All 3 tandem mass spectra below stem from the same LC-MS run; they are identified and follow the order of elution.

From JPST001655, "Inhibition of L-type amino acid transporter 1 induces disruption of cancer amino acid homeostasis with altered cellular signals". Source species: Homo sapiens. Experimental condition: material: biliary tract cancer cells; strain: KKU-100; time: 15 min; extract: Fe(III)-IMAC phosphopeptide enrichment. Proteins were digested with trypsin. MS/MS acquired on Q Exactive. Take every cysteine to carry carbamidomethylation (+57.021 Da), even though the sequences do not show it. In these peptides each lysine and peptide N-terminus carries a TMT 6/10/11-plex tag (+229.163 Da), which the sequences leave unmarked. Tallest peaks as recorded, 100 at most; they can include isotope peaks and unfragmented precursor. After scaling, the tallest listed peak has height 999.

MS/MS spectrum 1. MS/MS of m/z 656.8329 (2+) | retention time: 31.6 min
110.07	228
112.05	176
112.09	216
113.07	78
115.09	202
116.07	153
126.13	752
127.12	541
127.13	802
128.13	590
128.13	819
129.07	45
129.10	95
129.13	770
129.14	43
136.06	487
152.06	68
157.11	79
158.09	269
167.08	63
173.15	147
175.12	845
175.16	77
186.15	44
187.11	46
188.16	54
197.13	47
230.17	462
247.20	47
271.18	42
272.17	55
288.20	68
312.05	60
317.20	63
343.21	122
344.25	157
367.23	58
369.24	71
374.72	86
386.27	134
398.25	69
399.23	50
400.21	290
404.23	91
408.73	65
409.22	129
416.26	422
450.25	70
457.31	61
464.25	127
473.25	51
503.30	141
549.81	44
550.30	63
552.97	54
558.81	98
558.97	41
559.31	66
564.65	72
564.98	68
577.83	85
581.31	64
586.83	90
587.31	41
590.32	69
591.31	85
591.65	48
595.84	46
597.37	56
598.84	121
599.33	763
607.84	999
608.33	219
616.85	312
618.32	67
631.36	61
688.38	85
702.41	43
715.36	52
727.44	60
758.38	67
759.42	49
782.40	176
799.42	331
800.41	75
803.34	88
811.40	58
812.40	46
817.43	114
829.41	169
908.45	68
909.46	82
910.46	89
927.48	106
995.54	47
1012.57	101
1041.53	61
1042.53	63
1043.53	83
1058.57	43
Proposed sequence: RAAS(ph)SDQLR
Certainty: 0.90
Alternatives: RAASS(ph)DQLR - 0.05
Explained peaks under the best match: 112.09 -> Imm-R-NH3, 126.13 -> reporter, 127.12 -> reporter, 127.13 -> reporter, 128.13 -> reporter, 128.13 -> reporter, 129.13 -> reporter, 129.14 -> reporter, 157.11 -> y1-H2O, 158.09 -> y1-NH3, 175.12 -> y1, 230.17 -> intact tag, 271.18 -> y2-NH3, 288.20 -> y2, 386.27 -> b1, 398.25 -> y3-H2O, 399.23 -> y3-NH3, 400.21 -> b6-H3PO4^2+, 416.26 -> y3, 457.31 -> b2, 464.25 -> b7-H3PO4^2+, 597.37 -> b4-H3PO4, 607.84 -> precursor-H3PO4^2+, 618.32 -> y5, 758.38 -> y7-H3PO4, 799.42 -> b6-H3PO4, 829.41 -> y8-H3PO4, 927.48 -> b7-H3PO4

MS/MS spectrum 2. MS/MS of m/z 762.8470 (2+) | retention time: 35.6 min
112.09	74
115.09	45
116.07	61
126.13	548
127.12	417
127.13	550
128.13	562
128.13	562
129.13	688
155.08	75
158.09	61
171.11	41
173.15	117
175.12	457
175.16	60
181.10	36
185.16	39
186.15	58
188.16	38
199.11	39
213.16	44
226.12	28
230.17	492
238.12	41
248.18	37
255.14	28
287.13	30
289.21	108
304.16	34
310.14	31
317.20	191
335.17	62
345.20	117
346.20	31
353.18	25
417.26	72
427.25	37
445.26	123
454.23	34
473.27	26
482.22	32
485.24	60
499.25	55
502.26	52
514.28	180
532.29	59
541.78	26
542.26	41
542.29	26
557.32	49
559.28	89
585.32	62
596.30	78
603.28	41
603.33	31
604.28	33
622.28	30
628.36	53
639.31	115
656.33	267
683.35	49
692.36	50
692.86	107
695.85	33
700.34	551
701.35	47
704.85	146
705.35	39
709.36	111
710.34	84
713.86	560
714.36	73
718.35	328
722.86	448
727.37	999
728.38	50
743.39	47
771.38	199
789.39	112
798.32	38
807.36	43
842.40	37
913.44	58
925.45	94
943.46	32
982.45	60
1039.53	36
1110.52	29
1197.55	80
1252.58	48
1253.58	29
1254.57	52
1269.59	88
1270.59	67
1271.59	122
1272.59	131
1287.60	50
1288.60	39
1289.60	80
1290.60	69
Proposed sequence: SQS(ph)ADAPGPTER
Certainty: 0.99
Alternatives: none close
Explained peaks: 112.09 -> Imm-R-NH3, 126.13 -> reporter, 127.12 -> reporter, 127.13 -> reporter, 128.13 -> reporter, 128.13 -> reporter, 129.13 -> reporter, 155.08 -> int. PG, 158.09 -> y1-NH3, 171.11 -> int. PT-CO, 175.12 -> y1, 181.10 -> int. PT-H2O, 199.11 -> int. PT, 226.12 -> int. APG, 230.17 -> intact tag, 287.13 -> y2-NH3, 289.21 -> a1, 304.16 -> y2, 317.20 -> b1, 353.18 -> int. PGPT, 417.26 -> a2, 427.25 -> b2-H2O, 445.26 -> b2, 482.22 -> int. PGPTE, 485.24 -> y4-NH3, 502.26 -> y4, 514.28 -> b3-H3PO4, 542.26 -> y5-NH3, 559.28 -> y5, 585.32 -> b4-H3PO4, 639.31 -> y6-NH3, 656.33 -> y6, 700.34 -> b5-H3PO4, 701.35 -> b5-H3PO4 13C, 709.36 -> y7-H2O, 710.34 -> y7-NH3, 713.86 -> precursor-H3PO4^2+, 714.36 -> precursor-H3PO4^2+ 13C, 727.37 -> y7, 728.38 -> y7 13C, 771.38 -> b6-H3PO4, 798.32 -> b5, 842.40 -> y8, 913.44 -> y9, 925.45 -> b8-H3PO4, 982.45 -> y10-H3PO4, 1110.52 -> y11-H3PO4

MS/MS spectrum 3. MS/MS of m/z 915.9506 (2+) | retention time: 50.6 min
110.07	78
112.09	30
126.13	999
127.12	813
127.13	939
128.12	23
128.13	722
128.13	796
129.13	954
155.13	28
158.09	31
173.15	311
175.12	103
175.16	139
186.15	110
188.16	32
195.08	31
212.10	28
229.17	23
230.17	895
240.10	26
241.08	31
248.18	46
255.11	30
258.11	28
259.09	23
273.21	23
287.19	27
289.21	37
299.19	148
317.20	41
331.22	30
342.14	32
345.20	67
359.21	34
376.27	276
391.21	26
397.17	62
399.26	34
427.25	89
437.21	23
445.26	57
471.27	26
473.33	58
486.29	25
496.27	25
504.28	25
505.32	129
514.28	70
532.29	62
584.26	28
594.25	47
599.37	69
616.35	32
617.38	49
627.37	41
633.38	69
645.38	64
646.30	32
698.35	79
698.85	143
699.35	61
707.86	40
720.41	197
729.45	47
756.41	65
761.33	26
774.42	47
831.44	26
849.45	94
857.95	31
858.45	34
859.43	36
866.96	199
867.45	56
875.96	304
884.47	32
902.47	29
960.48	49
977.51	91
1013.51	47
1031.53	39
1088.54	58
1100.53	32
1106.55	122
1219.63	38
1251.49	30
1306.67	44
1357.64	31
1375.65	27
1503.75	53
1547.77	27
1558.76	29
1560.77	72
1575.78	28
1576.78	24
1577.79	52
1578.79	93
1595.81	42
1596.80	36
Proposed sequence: S(ph)QSIEQESQEK
Certainty: 0.95
Alternatives: none close
Explained peaks: 126.13 -> reporter, 127.12 -> reporter, 127.13 -> reporter, 128.12 -> reporter, 128.13 -> reporter, 128.13 -> reporter, 129.13 -> reporter, 230.17 -> intact tag, 376.27 -> y1, 397.17 -> b1, 427.25 -> b2-H3PO4, 505.32 -> y2, 514.28 -> b3-H3PO4, 584.26 -> a3, 594.25 -> b3-H2O, 616.35 -> y3-NH3, 627.37 -> b4-H3PO4, 633.38 -> y3, 720.41 -> y4, 756.41 -> b5-H3PO4, 831.44 -> y5-H2O, 849.45 -> y5, 866.96 -> precursor-H3PO4^2+, 884.47 -> b6-H3PO4, 960.48 -> y6-NH3, 977.51 -> y6, 1013.51 -> b7-H3PO4, 1088.54 -> y7-H2O, 1100.53 -> b8-H3PO4, 1106.55 -> y7, 1219.63 -> y8, 1306.67 -> y9, 1357.64 -> b10-H3PO4